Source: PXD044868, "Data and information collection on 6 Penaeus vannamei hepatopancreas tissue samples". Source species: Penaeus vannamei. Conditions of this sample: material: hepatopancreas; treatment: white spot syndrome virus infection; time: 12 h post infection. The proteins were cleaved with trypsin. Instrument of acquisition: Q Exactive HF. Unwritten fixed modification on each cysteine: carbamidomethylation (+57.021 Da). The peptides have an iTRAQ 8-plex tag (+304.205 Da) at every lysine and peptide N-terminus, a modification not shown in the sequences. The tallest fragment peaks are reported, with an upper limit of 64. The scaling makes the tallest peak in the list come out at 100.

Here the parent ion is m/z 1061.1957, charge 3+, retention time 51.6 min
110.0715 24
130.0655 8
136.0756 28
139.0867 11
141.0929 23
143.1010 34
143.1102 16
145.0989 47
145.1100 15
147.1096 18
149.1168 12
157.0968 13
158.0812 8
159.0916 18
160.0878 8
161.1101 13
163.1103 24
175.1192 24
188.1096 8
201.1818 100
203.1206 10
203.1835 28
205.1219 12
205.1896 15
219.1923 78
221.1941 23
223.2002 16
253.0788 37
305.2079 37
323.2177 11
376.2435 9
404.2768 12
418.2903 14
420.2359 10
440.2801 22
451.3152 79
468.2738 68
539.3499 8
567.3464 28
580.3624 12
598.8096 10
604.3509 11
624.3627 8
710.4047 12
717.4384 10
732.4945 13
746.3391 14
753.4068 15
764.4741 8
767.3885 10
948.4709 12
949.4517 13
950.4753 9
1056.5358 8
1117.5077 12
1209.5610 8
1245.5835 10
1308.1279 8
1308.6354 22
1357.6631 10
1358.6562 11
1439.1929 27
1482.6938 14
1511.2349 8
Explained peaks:
- y1, 451.3152
- b1, 468.2738
- b2, 567.3464
- imm Y, 136.0756
- a1, 440.2801
- y21 2+ iso1, 1308.6354
- b4, 753.4068
- y10 2+, 710.4047
- y2, 580.3624
- b17 2+, 1117.5077
- y22 2+, 1357.6631
- y4, 764.4741
- y21 2+, 1308.1279
- a2, 539.3499
- y16 2+, 1056.5358
- b3, 624.3627
- b19 2+, 1209.5610
Likeliest peptide: YVGEGMEEGEFTEAREDLAALEK
P(correct): 0.90
Mods: only the fixed ones
Monoisotopic mass: 3180.5746 Da
Bond coverage: 10 of 22
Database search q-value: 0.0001
Cleavage: one end was not made by the enzyme